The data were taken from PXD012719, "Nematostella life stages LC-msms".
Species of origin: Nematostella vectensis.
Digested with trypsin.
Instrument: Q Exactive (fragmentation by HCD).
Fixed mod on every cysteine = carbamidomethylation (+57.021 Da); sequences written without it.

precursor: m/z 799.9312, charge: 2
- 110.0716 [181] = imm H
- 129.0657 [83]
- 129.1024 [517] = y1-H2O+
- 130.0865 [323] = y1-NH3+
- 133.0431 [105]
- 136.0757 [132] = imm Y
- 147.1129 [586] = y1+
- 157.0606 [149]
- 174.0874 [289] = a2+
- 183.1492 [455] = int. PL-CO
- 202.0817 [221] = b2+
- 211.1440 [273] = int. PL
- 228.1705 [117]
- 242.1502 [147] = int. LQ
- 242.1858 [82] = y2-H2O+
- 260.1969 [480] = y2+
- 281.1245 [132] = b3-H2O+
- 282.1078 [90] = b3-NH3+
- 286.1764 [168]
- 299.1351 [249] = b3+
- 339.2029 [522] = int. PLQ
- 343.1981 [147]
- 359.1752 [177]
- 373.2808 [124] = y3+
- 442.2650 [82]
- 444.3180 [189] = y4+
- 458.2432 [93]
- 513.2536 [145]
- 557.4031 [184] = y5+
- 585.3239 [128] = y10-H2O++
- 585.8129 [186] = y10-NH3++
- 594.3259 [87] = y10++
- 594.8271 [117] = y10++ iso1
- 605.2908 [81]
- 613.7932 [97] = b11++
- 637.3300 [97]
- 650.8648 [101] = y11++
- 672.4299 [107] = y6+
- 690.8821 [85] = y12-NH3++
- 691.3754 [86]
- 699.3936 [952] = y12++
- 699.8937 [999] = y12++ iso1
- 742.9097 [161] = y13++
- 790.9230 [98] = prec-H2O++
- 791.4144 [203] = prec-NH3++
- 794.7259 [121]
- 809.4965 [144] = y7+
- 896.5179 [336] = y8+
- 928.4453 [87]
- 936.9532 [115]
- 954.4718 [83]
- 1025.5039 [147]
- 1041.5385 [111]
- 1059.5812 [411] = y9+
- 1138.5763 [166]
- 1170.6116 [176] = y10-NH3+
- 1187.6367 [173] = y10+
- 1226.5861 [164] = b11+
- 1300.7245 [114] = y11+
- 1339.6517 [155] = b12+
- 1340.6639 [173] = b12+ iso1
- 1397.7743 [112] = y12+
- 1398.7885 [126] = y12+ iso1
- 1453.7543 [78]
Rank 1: NSPLQYSHDIALIK, 0.99
Molecular formula: C72H115N19O22
Matched intensity: 81%
Cleavages seen: 13 of 13
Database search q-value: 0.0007
Taxon: Nematostella vectensis
Measured neutral mass: 1597.848 Da